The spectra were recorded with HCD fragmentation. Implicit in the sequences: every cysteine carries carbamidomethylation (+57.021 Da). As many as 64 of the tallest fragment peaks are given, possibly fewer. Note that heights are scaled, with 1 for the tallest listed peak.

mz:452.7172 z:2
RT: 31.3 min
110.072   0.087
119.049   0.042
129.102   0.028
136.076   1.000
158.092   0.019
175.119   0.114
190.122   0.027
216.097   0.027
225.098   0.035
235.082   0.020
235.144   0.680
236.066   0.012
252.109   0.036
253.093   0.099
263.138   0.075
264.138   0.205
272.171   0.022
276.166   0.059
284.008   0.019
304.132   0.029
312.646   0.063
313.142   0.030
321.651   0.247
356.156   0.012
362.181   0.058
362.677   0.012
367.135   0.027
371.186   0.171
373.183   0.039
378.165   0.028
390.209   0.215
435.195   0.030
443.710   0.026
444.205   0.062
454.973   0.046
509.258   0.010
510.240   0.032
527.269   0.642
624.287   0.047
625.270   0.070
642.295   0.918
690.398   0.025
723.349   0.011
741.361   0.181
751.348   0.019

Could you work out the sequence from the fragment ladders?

The precursor's neutral mass is 903.420 Da, given m/z 452.7172 and charge 2+.

Take water plus a proton (19.018) as the start and read the y series from the C-terminus:
y1 175.119: +156.101 = R
y2 276.166: +101.047 = T
y3 390.209: +114.043 = N
y4 527.269: +137.060 = H
y5 642.295: +115.026 = D
y6 741.361: +99.066 = V
Whole peptide (MH+) minus the last y ion: 163.07 = Y

The b series goes from the N-terminus, and its starting value is a proton (1.007):
b2 263.138: +262.131 = a gap that could be V + Y
b3 378.165: +115.027 = D

The matching sequence is YVDHNTR, which has a calculated mass of 903.420 Da.

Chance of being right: 99%
What each peak is: 136.076 (Imm-Y) | 642.295 (y5) | 235.144 (a2) | 527.269 (y4) | 321.651 (y5^2) | 390.209 (y3) | 264.138 (y4^2) | 741.361 (y6) | 371.186 (y6^2) | 175.119 (y1) | 253.093 (int DH) | 110.072 (Imm-H) | 263.138 (b2) | 625.270 (y5-NH3) | 312.646 (y5-H2O^2) | 444.205 (prec-NH3^2) | 276.166 (y2) | 362.181 (y6-H2O^2) | 624.287 (y5-H2O) | 373.183 (y3-NH3) | 252.109 (int HN) | 225.098 (int DH-CO) | 510.240 (y4-NH3) | 313.142 (y5-NH3^2) | 378.165 (b3) | 367.135 (int DHN) | 216.097 (int NT) | 443.710 (prec-H2O^2) | 158.092 (y1-NH3) | 723.349 (y6-H2O) | 509.258 (y4-H2O)